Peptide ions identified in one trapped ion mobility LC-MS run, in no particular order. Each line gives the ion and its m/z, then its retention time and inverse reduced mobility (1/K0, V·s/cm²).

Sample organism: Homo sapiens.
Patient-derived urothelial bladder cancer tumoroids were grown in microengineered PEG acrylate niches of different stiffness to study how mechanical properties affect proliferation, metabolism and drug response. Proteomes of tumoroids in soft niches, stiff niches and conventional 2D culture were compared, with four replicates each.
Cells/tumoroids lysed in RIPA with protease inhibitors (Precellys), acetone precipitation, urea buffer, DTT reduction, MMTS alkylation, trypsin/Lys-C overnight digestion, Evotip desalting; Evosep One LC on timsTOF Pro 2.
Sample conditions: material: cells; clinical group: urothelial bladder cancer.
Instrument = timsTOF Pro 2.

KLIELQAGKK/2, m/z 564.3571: 10.6 min, 1/K0 0.897
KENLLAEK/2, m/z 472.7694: 9.6 min, 1/K0 0.782
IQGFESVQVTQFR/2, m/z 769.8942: 31.1 min, 1/K0 0.984
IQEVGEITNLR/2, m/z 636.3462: 24.5 min, 1/K0 0.925
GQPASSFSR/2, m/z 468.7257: 9.0 min, 1/K0 0.777
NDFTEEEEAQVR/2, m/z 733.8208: 17.2 min, 1/K0 0.946
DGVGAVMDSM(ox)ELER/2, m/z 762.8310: 25.3 min, 1/K0 0.988
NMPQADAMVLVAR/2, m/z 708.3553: 31.2 min, 1/K0 1.032
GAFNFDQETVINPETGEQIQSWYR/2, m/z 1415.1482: 38.7 min, 1/K0 1.239
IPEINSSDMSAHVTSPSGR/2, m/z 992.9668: 21.4 min, 1/K0 1.139
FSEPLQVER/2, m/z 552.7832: 21.0 min, 1/K0 0.862
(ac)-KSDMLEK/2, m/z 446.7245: 10.9 min, 1/K0 0.764
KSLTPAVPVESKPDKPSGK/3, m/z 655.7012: 10.9 min, 1/K0 0.889
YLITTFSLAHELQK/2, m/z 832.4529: 34.0 min, 1/K0 1.138
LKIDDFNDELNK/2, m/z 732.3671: 25.0 min, 1/K0 0.981
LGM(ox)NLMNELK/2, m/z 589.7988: 27.7 min, 1/K0 0.907
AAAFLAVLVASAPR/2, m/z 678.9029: 42.0 min, 1/K0 1.020
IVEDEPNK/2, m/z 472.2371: 7.1 min, 1/K0 0.766
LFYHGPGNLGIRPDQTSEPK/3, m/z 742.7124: 22.8 min, 1/K0 0.973
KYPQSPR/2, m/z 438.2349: 5.9 min, 1/K0 0.788
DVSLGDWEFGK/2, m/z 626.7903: 35.6 min, 1/K0 0.886
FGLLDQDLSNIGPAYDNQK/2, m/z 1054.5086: 36.7 min, 1/K0 1.187
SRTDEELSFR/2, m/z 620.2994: 15.4 min, 1/K0 0.899
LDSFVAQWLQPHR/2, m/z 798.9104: 36.6 min, 1/K0 1.048
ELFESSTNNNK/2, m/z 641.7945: 13.9 min, 1/K0 0.903
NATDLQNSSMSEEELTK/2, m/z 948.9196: 19.6 min, 1/K0 1.059
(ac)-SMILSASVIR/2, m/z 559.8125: 40.8 min, 1/K0 0.888
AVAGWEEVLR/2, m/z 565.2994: 32.2 min, 1/K0 0.845
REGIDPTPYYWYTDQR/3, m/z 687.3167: 29.7 min, 1/K0 0.841
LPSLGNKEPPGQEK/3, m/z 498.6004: 13.6 min, 1/K0 0.805
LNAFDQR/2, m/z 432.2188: 13.6 min, 1/K0 0.760
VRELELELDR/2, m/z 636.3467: 23.2 min, 1/K0 0.937
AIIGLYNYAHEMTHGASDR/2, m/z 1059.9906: 29.3 min, 1/K0 1.234